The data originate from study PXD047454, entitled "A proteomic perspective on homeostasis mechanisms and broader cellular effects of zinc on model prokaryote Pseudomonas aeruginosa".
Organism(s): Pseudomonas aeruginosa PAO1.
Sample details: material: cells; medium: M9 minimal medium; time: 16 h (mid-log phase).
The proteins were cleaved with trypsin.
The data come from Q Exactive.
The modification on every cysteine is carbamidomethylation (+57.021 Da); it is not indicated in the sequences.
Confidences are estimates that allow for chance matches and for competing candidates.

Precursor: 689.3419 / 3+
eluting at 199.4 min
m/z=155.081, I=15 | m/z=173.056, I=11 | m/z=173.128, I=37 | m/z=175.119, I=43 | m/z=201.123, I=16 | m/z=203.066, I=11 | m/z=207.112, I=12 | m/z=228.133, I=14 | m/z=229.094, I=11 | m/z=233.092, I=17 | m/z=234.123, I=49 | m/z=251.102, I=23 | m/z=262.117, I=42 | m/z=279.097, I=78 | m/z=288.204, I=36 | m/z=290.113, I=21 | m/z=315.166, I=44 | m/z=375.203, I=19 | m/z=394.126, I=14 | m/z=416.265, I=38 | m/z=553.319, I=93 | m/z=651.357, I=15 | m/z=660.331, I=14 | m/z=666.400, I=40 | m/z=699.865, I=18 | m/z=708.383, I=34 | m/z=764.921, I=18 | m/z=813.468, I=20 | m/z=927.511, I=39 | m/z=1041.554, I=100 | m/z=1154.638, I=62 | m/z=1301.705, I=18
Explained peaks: 175.119: y1 +R, 288.204: y2 +I, 416.265: y3 +Q, 553.319: y4 +H, 666.400: y5 +L, 813.468: y6 +F, 927.511: y7 +N, 1041.554: y8 +N, 1154.638: y9 +I, 1301.705: y10 +F, 651.357: y10^2+, 708.383: y11^2+ +N, 764.921: y12^2+ +I, 173.056: b2 +GD, 699.865: y11-17^2+, 173.128: internal SI-28, 201.123: internal SI, 203.066: internal DS, 228.133: internal IN, 229.094: internal NN, 234.123: internal NF-28, 251.102: internal DY-28, 262.117: internal NF, 279.097: internal DY, 315.166: internal SIN, 375.203: internal INF, 394.126: internal DYD
Shortlist:
  GDYDSINFINNFLHQIR (0.99)
Modifications: none
Molecular formula: C93H136N26O28
Monoisotopic mass: 2065.0017 Da
Error: +1.0 ppm
Bond coverage: 13 of 16
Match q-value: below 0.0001
Neutral mass: 2065.004 Da
Residues whose order the peaks leave open: G1-D2, Y3-S5